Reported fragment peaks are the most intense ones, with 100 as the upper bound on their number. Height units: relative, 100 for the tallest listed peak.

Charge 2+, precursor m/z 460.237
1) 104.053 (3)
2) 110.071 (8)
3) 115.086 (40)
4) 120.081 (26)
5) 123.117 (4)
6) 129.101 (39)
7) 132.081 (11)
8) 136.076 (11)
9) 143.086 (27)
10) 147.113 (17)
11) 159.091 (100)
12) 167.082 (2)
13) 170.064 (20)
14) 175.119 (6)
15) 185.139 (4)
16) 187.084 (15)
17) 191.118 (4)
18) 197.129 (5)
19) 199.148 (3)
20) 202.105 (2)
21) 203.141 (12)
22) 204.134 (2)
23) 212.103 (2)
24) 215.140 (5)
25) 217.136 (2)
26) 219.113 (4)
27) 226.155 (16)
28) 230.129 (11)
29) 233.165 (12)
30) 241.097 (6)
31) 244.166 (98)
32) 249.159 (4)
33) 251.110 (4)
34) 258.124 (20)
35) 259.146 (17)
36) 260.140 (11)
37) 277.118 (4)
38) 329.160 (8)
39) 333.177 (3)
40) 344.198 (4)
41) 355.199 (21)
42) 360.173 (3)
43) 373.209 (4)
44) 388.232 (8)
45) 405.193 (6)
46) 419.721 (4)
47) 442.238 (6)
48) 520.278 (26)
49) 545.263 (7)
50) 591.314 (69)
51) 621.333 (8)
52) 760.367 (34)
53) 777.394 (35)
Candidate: AAWAFEPK
P(correct): 0.99
Calculated mass: 918.4600 Da
Intensity explained: 71%
Bond coverage: 6 of 7
Precursor neutral mass: 918.459 Da
Order not shown by the fragments: none
Peak assignments:
  115.086 a2
  120.081 immonium F
  129.101 y1-H2O
  147.113 y1
  159.091 immonium W
  191.118 internal AF-CO
  219.113 internal AF
  226.155 y2-H2O
  230.129 internal AW-CO
  244.166 y2
  258.124 internal AW
  277.118 internal FE
  329.160 b3
  355.199 y3-H2O
  373.209 y3
  405.193 internal WAF
  520.278 y4
  591.314 y5
  760.367 y6-NH3
  777.394 y6

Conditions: Digestion: trypsin.